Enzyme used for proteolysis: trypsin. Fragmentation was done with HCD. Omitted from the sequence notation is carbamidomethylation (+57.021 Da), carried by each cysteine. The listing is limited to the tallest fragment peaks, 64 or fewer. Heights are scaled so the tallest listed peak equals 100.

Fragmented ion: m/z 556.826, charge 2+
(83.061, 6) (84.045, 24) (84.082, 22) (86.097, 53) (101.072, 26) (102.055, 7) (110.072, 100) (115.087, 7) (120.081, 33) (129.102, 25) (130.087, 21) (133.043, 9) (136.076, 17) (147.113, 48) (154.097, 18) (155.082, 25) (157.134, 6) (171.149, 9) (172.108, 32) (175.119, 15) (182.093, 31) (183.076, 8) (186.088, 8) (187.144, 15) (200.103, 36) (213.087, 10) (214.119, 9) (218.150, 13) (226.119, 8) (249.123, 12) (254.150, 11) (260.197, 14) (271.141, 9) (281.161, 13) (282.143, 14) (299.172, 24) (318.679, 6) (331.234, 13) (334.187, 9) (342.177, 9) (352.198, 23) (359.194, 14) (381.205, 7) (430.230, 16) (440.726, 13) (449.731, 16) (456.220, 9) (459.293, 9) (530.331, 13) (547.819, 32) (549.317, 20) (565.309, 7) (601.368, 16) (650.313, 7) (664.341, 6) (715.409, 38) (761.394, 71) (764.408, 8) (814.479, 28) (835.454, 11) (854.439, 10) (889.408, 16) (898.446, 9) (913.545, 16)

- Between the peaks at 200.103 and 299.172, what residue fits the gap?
  Delta = 99.069; match: valine (V) (residue mass 99.068).

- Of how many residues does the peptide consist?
  11 residues in total.

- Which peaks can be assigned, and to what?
  84.045 (Imm-Q-NH3) | 84.082 (Imm-K-NH3) | 86.097 (Imm-L/I) | 101.072 (a1) | 129.102 (y1-H2O) | 130.087 (y1-NH3) | 147.113 (y1) | 172.108 (a2) | 182.093 (b2-H2O) | 183.076 (b2-NH3) | 186.088 (internal NA) | 200.103 (b2) | 214.119 (internal VN) | 260.197 (y2) | 271.141 (internal AAQ) | 281.161 (b3-H2O) | 282.143 (b3-NH3) | 299.172 (b3) | 331.234 (y3) | 342.177 (internal AAQA) | 459.293 (y4) | 530.331 (y5) | 547.819 (p-H2O^2) | 565.309 (b6-H2O) | 601.368 (y6) | 715.409 (y7) | 764.408 (b8-H2O) | 814.479 (y8) | 913.545 (y9)

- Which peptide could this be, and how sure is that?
  QAVVNAAQAIK
Probability: 0.99

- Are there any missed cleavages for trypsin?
  No site was missed.

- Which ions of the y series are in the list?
  y1, y2, y3, y4, y5, y6, y7, y8 and y9.